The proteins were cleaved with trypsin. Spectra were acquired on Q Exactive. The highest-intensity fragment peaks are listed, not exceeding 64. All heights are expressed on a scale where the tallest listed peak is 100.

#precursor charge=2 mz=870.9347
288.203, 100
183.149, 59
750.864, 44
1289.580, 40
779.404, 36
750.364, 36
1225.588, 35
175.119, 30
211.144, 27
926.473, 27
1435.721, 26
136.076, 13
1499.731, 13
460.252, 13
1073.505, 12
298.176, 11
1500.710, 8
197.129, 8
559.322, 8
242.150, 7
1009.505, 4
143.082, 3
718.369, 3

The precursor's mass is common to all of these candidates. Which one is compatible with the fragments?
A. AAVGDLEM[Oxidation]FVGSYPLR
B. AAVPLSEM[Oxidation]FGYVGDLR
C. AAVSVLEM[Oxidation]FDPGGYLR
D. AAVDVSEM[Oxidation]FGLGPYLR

(B)
Looking at matched b and y ions, we get 6 for A, 12 for B, 6 for C and 6 for D.

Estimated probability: 0.99
Identified fragments:
136.08 → immonium Y
143.08 → b2
175.12 → y1
183.15 → PL-CO internal
197.13 → VP internal
211.14 → PL internal
242.15 → b3
288.20 → y2
298.18 → PLS internal
460.25 → y4
559.32 → y5
718.37 → y13-CH4SO++
750.36 → y13++
750.86 → y13++ iso1
779.40 → y7
926.47 → y8
1009.51 → y9-CH4SO
1073.51 → y9
1225.59 → y11-CH4SO
1289.58 → y11
1435.72 → y13-CH4SO
1499.73 → y13